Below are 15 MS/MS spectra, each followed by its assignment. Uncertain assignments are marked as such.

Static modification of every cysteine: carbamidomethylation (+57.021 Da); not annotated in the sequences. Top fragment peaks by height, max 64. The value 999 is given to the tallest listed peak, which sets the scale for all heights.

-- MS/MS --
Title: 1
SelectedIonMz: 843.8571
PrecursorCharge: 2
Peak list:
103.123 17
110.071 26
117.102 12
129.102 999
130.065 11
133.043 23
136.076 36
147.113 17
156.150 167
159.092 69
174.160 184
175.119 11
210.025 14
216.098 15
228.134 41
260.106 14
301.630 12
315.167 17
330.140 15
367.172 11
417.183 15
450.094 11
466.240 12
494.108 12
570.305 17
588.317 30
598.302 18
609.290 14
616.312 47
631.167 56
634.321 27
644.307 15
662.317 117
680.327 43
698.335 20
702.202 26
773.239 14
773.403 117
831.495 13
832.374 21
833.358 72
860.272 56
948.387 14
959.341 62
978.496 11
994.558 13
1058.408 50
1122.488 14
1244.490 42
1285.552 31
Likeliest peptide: KEGQWDCDACYVR (confidence 90%)
Mods: only the fixed ones | Species: Xenopus laevis | Observed mass: 1685.700 Da
Fragment assignments: imm. C(cam) (133.04); imm. Y (136.08); imm. W (159.09); y1 (175.12); b3 (315.17); y8 (1058.41); y9 (1244.49)

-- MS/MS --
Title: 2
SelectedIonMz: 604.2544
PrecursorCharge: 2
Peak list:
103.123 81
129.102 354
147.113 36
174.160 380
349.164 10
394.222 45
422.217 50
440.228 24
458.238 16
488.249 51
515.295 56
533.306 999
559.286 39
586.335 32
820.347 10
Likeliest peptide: NSWGEEWGDK (confidence 60%)
Observed mass: 1206.494 Da
Fragment assignments: y1-H2O (129.10); y1 (147.11); y7 (820.35)

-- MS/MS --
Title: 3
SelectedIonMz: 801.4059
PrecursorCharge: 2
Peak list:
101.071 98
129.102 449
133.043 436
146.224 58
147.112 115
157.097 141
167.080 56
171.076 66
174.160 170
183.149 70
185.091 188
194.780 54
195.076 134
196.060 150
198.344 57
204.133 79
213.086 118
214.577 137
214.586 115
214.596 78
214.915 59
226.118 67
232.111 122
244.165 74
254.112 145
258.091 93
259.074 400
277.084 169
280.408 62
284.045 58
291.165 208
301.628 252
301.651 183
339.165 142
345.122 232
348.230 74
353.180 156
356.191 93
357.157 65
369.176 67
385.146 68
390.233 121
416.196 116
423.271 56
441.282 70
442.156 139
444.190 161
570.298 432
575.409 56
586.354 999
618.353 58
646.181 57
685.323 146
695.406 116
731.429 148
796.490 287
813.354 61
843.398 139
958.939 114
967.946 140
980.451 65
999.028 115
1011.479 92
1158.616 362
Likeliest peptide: SPCVTTCPIPVVSGK (confidence 99%)
Mods: only the fixed ones | Observed mass: 1600.797 Da
Fragment assignments: y1-H2O (129.10); imm. C(cam) (133.04); y1 (147.11); a2 (157.10); b2-H2O (167.08); b2 (185.09); y2 (204.13); y3 (291.17); b3 (345.12); PCV internal (357.16); y4 (390.23); a4 (416.20); b4 (444.19); y6 (586.35); y8 (796.49); y11 (1158.62)

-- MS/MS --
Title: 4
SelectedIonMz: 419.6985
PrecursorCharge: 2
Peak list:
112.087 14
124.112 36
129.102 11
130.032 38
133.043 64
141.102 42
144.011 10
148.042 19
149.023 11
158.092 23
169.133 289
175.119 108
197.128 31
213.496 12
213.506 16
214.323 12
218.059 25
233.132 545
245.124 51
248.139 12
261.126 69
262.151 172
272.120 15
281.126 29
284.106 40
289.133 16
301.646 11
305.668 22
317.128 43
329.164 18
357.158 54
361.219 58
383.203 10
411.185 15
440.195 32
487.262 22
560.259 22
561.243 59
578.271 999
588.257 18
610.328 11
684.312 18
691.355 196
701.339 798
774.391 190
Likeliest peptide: M[Oxidation]LCGVSR (confidence 98%)
Mods: oxidation on M1 | Species: Xenopus laevis | Observed mass: 837.382 Da
Fragment assignments: imm. R-NH3 (112.09); imm. C(cam) (133.04); y1-NH3 (158.09); y1 (175.12); b2-CH4SO (197.13); CG internal (218.06); a2 (233.13); y2-NH3 (245.12); b2 (261.13); y2 (262.15); y5-NH3^2 (281.13); CGV internal (317.13); b3-CH4SO (357.16); y3 (361.22); prec-NH3^2 (411.19); y5-H2O (560.26); y5-NH3 (561.24); y5 (578.27); y6 (691.36)

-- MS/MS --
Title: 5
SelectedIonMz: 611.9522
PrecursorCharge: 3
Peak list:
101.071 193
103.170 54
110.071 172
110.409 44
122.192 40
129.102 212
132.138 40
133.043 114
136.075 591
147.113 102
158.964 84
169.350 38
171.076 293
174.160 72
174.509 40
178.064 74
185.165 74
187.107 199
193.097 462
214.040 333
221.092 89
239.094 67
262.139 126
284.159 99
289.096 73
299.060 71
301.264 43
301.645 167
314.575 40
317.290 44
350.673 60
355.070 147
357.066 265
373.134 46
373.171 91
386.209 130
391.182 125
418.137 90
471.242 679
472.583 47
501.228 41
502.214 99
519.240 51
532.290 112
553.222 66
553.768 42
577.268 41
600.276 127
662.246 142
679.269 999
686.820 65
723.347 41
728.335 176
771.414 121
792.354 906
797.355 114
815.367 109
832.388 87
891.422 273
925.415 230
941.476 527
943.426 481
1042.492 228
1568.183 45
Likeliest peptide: GYELHGASQVICQEDK (confidence 99%)
Mods: only the fixed ones | Observed mass: 1832.835 Da
Fragment assignments: imm. Q (101.07); imm. H (110.07); y1-H2O (129.10); imm. C(cam) (133.04); imm. Y (136.08); y1 (147.11); a2 (193.10); b2 (221.09); y2 (262.14); CQ internal (289.10); QED internal (373.13); y3-H2O (373.17); y3 (391.18); CQE internal (418.14); y4-H2O (501.23); y4-NH3 (502.21); y4 (519.24); b5 (600.28); y5-NH3 (662.25); y5 (679.27); b7 (728.34); y6 (792.35); b8-H2O (797.36); b8 (815.37); y7 (891.42); b9-H2O (925.42); b9 (943.43); b10 (1042.49)

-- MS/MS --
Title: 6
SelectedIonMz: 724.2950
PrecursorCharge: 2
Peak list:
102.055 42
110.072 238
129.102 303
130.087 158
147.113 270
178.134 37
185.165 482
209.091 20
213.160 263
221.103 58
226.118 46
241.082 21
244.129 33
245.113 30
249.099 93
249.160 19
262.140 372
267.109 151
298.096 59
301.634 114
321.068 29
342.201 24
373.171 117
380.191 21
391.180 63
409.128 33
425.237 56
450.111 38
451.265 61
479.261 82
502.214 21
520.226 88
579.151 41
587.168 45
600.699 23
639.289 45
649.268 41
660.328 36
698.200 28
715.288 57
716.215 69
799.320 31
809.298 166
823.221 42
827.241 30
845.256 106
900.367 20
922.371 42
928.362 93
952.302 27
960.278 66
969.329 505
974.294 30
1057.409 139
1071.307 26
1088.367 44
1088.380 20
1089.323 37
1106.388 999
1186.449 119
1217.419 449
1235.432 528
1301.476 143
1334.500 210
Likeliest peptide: LVEHCCEEEDK (confidence 99%)
Mods: only the fixed ones | Observed mass: 1446.575 Da
Fragment assignments: imm. E (102.06); imm. H (110.07); y1-H2O (129.10); y1-NH3 (130.09); y1 (147.11); a2 (185.17); b2 (213.16); y2-H2O (244.13); y2-NH3 (245.11); EH-H2O internal (249.10); y2 (262.14); EH internal (267.11); HC internal (298.10); CC internal (321.07); b3 (342.20); y3-H2O (373.17); y3 (391.18); CCE internal (450.11); a4 (451.27); b4 (479.26); y4-H2O (502.21); y4 (520.23); CCEE internal (579.15); EHCC internal (587.17); b5 (639.29); y5 (649.27); prec-H2O^2 (715.29); b6 (799.32); y6 (809.30); a7 (900.37); b7 (928.36); y7-NH3 (952.30); y7 (969.33); b8 (1057.41); y8-H2O (1088.38); y8 (1106.39); b9 (1186.45); y9-H2O (1217.42); y9 (1235.43); b10 (1301.48); y10 (1334.50)

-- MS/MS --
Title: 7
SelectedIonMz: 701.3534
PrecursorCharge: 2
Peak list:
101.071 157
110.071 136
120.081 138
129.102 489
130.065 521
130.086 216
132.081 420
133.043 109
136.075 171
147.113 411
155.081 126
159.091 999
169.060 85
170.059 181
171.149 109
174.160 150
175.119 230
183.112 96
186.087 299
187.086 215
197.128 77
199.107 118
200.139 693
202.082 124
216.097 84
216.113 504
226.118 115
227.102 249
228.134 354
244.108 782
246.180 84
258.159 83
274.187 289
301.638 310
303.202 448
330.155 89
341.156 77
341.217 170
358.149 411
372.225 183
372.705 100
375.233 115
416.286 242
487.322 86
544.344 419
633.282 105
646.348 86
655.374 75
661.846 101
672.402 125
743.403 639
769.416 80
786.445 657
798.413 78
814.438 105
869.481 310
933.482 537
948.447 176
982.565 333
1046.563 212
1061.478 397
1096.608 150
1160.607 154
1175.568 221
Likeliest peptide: NLLNSNIEDDVR (confidence 90%)
Mods: none | Observed mass: 1400.692 Da
Fragment assignments: y1 (175.12); a2 (200.14); b2 (228.13); y2 (274.19); b3 (341.22); y5 (633.28); b7 (769.42); y9 (1061.48)

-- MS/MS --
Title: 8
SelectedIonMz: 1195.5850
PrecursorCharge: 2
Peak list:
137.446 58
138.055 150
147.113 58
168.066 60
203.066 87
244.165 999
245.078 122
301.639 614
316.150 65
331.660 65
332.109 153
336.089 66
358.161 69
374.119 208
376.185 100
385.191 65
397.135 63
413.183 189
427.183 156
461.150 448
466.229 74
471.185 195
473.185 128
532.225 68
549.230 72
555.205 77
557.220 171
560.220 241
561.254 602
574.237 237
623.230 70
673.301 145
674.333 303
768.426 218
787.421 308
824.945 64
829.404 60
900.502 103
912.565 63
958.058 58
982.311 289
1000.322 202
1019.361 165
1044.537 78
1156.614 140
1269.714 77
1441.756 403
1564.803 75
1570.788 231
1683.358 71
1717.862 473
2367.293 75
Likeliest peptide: ISDEEVFEGDIQQLLISDDPK (confidence 99%)
Mods: none | Observed mass: 2389.155 Da
Fragment assignments: y1 (147.11); SD internal (203.07); y2 (244.17); DE internal (245.08); b3 (316.15); SDE internal (332.11); EEV internal (358.16); DEE internal (374.12); EVF internal (376.19); b4-H2O (427.18); SDEE internal (461.15); DEEV internal (473.19); y5 (561.25); b5 (574.24); b6 (673.30); y6 (674.33); y7 (787.42); y8 (900.50); y10 (1156.61); y11 (1269.71); y13 (1441.76); y14 (1570.79); y15 (1717.86)

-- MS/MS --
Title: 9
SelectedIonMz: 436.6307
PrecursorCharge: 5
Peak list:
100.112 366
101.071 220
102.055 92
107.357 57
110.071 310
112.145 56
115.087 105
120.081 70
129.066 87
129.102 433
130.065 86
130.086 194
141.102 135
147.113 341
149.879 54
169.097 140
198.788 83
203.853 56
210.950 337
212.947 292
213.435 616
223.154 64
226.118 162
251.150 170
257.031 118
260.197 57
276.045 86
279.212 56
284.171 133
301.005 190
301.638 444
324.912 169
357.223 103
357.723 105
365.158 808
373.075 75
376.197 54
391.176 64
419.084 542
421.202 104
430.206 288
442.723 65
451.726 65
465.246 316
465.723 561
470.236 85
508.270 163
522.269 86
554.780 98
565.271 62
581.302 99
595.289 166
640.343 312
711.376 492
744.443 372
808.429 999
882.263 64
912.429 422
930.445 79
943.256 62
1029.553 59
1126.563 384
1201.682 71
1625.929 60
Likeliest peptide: ELHLDHNALTQVPAGLGEHK (confidence 90%)
Mods: none | Observed mass: 2178.117 Da
Fragment assignments: imm. Q (101.07); a1 (102.06); imm. H (110.07); y1-H2O (129.10); y1-NH3 (130.09); y1 (147.11); PAG internal (226.12); y2 (284.17); b7-H2O^2 (421.20); b7^2 (430.21); b8^2 (465.72); y4 (470.24); b9^2 (522.27); y6 (640.34); y7 (711.38); y8 (808.43); b8-H2O (912.43); b8 (930.45); b10-H2O (1126.56)

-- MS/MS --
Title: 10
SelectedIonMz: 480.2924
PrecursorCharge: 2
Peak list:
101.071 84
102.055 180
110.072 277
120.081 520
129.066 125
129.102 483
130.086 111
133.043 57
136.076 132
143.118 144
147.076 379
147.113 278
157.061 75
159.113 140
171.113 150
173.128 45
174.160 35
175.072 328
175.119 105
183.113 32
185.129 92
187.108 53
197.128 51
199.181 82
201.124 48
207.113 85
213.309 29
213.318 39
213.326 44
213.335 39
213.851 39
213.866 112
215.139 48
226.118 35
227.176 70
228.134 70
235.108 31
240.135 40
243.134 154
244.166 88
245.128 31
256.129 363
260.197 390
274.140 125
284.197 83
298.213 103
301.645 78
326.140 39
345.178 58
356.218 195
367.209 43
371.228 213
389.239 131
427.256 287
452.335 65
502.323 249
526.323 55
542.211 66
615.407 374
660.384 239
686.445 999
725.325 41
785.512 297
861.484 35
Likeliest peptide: SSVALIEIK (confidence 99%)
Mods: none | Observed mass: 958.570 Da
Fragment assignments: imm. E (102.06); y1-H2O (129.10); y1-NH3 (130.09); VA-CO internal (143.12); a2 (147.08); y1 (147.11); b2-H2O (157.06); SV-CO internal (159.11); VA internal (171.11); b2 (175.07); AL internal (185.13); SV internal (187.11); LI-CO internal (199.18); IE-CO internal (215.14); LI internal (227.18); IE internal (243.13); b3-H2O (256.13); y2 (260.20); b3 (274.14); VAL internal (284.20); ALI internal (298.21); b4 (345.18); LIE internal (356.22); y3-H2O (371.23); y3 (389.24); ALIE internal (427.26); y4 (502.32); y5 (615.41); y6 (686.45); y7 (785.51)

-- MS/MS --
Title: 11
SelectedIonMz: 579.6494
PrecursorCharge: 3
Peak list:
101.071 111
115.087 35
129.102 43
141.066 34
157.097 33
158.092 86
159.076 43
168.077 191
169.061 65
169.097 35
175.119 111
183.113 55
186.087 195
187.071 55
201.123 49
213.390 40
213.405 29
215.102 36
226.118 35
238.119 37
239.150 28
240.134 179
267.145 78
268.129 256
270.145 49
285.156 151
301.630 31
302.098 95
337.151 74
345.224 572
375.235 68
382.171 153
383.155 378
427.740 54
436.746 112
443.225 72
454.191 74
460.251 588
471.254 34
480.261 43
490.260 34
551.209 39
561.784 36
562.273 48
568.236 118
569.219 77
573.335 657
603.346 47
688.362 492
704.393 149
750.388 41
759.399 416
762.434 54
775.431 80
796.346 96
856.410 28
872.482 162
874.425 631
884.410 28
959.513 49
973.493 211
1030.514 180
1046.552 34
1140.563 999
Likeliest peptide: QHSLNLGPQTTSINVK (confidence 60%)
Observed mass: 1735.926 Da
Fragment assignments: a1 (101.07); y1-H2O (129.10); b3-H2O^2 (168.08); y8-H2O^2 (436.75); b5-H2O (562.27); b7 (750.39); y7 (762.43); y8-H2O (872.48)

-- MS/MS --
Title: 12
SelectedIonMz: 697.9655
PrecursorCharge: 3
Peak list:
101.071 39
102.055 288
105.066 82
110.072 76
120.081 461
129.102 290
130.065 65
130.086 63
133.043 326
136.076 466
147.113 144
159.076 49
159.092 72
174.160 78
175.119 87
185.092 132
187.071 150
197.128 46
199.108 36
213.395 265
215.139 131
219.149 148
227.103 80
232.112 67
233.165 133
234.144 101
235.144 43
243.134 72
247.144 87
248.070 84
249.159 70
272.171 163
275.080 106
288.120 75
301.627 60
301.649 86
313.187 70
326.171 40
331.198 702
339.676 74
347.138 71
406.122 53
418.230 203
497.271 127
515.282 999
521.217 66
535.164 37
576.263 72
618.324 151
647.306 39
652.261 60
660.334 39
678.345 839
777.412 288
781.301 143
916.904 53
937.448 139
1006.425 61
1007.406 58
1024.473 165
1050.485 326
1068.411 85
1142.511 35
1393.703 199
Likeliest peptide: VFCNMETGESCVYPSPSK (confidence 99%)
Mods: only the fixed ones | Observed mass: 2090.875 Da
Fragment assignments: imm. E (102.06); imm. F (120.08); y1-H2O (129.10); y1-NH3 (130.09); imm. C(cam) (133.04); imm. Y (136.08); y1 (147.11); TG internal (159.08); PS internal (185.09); GE internal (187.07); a2 (219.15); y2 (234.14); b2 (247.14); SC internal (248.07); CN internal (275.08); ETG internal (288.12); y3-H2O (313.19); y3 (331.20); y6^2 (339.68); SCV internal (347.14); CNM internal (406.12); y4 (418.23); y5-H2O (497.27); y5 (515.28); b4 (521.22); CNME internal (535.16); b5 (652.26); y6-H2O (660.33); y6 (678.35); y7 (777.41); b6 (781.30); y8 (937.45); y9 (1024.47); b9 (1068.41)

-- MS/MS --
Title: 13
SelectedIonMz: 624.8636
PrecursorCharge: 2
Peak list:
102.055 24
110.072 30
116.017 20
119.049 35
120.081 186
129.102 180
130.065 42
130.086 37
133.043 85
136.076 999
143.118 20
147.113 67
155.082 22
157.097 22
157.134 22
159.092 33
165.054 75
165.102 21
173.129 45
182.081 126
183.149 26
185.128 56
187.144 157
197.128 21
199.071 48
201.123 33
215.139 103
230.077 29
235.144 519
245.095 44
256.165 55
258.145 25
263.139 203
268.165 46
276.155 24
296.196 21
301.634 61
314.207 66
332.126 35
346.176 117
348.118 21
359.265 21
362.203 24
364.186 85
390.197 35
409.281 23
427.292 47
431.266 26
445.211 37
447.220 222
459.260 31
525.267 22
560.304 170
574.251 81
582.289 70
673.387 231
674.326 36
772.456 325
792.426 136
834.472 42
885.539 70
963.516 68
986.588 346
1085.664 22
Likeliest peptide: YVTIVLLGNEK (confidence 99%)
Mods: none | Observed mass: 1247.713 Da
Fragment assignments: imm. E (102.06); y1-H2O (129.10); y1-NH3 (130.09); imm. Y (136.08); y1 (147.11); VT-CO internal (173.13); TI-CO internal (187.14); TI-H2O internal (197.13); VT internal (201.12); TI internal (215.14); a2 (235.14); y2-H2O (258.15); b2 (263.14); y2 (276.16); VTI-H2O internal (296.20); VTI internal (314.21); b3-H2O (346.18); b3 (364.19); y3 (390.20); TIVL internal (427.29); y4 (447.22); b4-H2O (459.26); y5 (560.30); y6 (673.39); y7 (772.46); y8 (885.54); y9 (986.59); y10 (1085.66)

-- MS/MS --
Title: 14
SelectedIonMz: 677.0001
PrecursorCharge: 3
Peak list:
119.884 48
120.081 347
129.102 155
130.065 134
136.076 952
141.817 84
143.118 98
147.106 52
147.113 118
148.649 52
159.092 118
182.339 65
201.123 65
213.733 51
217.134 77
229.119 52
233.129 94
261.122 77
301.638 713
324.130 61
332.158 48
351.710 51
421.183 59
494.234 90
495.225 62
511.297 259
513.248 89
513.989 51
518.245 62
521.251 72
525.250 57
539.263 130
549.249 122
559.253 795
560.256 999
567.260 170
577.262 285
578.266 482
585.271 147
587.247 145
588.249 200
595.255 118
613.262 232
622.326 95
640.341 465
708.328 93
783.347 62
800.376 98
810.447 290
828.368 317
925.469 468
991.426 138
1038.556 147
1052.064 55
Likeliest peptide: YPFSWFYLDGIEGHVAK (confidence 99%)
Mods: none | Species: Xenopus laevis | Observed mass: 2027.978 Da
Fragment assignments: imm. F (120.08); y1-H2O (129.10); imm. Y (136.08); y1 (147.11); imm. W (159.09); y2-NH3 (201.12); a2 (233.13); b2 (261.12); EGH internal (324.13); PFS internal (332.16); FSW internal (421.18); b4 (495.23); y5 (511.30); y6-H2O (622.33); y6 (640.34); a6 (800.38); y8 (810.45); b6 (828.37); y9 (925.47); b7 (991.43); y10 (1038.56)

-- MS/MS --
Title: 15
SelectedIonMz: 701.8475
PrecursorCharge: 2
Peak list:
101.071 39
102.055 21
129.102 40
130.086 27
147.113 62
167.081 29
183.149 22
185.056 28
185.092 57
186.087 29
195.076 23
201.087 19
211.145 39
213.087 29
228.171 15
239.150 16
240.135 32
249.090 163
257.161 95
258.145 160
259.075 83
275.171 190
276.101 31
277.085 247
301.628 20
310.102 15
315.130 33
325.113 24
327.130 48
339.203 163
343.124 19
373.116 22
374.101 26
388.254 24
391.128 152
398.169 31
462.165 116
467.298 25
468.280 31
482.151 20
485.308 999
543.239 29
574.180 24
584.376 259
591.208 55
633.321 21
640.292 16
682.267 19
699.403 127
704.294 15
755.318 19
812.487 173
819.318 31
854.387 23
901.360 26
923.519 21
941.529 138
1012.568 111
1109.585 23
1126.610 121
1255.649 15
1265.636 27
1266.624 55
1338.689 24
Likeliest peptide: M[Oxidation]ENAELDVPIQK (confidence 99%)
Mods: oxidation on M1 | Observed mass: 1401.680 Da
Fragment assignments: imm. Q (101.07); imm. E (102.06); y1-H2O (129.10); y1-NH3 (130.09); y1 (147.11); PI-CO internal (183.15); NA internal (186.09); AE internal (201.09); PI internal (211.15); b2-CH4SO (213.09); a2 (249.09); y2-H2O (257.16); y2-NH3 (258.15); b2-H2O (259.08); y2 (275.17); b2 (277.09); ENA internal (315.13); b3-CH4SO (327.13); PIQ internal (339.20); b3-H2O (373.12); b3-NH3 (374.10); y3 (388.25); b3 (391.13); b4-CH4SO (398.17); b4 (462.17); y4-H2O (467.30); y4-NH3 (468.28); y4 (485.31); b5-NH3 (574.18); y5 (584.38); b5 (591.21); b6-CH4SO (640.29); y6 (699.40); b6 (704.29); b7-CH4SO (755.32); y7 (812.49); b7 (819.32); b8-CH4SO (854.39); b8-NH3 (901.36); y8-H2O (923.52); y8 (941.53); y9 (1012.57); y10-NH3 (1109.59); y10 (1126.61); y11 (1255.65)

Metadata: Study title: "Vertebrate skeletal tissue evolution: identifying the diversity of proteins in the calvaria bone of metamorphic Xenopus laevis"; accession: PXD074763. Organism: Xenopus laevis. Peptides were generated by digestion with trypsin. Data were collected on Q Exactive HF-X. Fragments with a clear isotope pattern were recalculated as singly charged ions.